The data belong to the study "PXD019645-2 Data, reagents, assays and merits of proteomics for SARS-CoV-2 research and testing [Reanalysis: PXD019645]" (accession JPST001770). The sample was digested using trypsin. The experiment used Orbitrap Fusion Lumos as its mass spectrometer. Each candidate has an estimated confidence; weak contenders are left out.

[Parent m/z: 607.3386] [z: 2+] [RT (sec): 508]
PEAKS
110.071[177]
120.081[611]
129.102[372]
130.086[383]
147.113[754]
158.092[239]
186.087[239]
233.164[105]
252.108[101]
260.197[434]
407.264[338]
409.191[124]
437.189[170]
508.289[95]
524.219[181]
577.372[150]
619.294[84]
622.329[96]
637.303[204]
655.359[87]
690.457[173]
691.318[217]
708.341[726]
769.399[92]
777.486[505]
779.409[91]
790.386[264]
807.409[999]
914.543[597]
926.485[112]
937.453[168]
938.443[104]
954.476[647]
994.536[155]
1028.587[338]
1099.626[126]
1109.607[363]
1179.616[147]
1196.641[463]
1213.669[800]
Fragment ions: y1 (147.11) | y2 (260.20) | y3 (407.26) | y5 (577.37) | y6 (690.46) | y7 (777.49) | y8 (914.54) | y9 (1028.59) | y10 (1099.63) | b2 (186.09) | b4 (437.19) | b5 (524.22) | b6 (637.30) | b7 (708.34) | b8 (807.41) | b9 (954.48) | y1-H2O (129.10) | y1-NH3 (130.09) | b6-H2O (619.29) | b7-NH3 (691.32) | b8-NH3 (790.39) | b9-NH3 (937.45) | a2 (158.09) | a4 (409.19) | a8 (779.41) | a9 (926.49) | precursor (1213.67) | internal NH (252.11) | imm H (110.07) | imm F (120.08)
Top hit: NANHSLAVFIK - confident, 99%
Modifications: none | Theoretical neutral mass: 1212.6615 Da | Precursor error: +0.9 ppm | Intensity explained: 86% | Bond coverage: 10 of 10